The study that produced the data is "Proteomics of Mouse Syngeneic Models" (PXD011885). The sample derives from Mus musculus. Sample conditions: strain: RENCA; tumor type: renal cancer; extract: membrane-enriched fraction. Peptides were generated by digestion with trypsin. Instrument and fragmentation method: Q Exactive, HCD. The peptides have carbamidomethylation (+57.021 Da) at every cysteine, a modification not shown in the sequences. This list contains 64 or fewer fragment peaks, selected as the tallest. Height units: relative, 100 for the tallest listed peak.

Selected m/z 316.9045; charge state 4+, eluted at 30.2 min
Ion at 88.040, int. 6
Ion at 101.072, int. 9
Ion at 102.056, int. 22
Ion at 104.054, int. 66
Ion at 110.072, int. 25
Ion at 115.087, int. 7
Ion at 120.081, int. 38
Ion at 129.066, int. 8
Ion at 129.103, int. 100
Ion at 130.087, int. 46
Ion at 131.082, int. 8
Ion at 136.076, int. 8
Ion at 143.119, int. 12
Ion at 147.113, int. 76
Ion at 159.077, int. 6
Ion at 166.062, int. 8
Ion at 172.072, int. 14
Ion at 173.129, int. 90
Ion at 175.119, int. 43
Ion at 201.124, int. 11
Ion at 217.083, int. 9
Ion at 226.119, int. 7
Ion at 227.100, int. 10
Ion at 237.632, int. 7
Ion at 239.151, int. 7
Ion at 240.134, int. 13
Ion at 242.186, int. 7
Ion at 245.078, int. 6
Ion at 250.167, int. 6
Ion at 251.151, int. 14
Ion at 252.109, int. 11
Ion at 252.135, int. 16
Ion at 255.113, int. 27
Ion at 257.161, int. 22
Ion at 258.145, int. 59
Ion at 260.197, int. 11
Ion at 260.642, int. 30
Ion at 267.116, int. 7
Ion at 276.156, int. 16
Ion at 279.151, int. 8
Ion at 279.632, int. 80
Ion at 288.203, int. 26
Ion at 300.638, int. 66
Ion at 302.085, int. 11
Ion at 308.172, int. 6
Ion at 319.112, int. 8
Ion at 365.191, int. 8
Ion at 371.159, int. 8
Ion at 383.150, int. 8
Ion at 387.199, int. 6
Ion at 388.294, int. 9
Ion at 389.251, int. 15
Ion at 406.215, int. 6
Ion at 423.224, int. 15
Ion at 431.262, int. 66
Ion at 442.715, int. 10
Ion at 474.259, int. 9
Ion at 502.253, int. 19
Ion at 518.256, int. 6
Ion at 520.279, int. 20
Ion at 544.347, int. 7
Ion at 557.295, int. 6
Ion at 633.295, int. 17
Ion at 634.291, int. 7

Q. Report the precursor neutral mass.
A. First m/z − 1.00728, then × 4: 1263.589 Da.

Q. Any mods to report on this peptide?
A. The answer is no.

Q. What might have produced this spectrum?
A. IHNHMPEMQK 99%

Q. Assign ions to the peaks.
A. y1 147.113; y3 406.215; b2 251.151; b3 365.191; b4 502.253; b5 633.295; y1-H2O 129.103; y1-NH3 130.087; y2-H2O 257.161; y2-NH3 258.145; a4 474.259; int NHM 383.150; imm Q 101.072; imm E 102.056; imm M 104.054; imm H 110.072

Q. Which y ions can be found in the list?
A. y1 and y3.

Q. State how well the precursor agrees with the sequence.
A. The calculated m/z equals 316.9036; accordingly, the error equals +2.9 ppm.

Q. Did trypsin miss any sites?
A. None were missed.

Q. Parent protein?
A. Mitochondrial inner membrane protein OXA1L (Oxa1l, Q8BGA9), residues 164 to 173.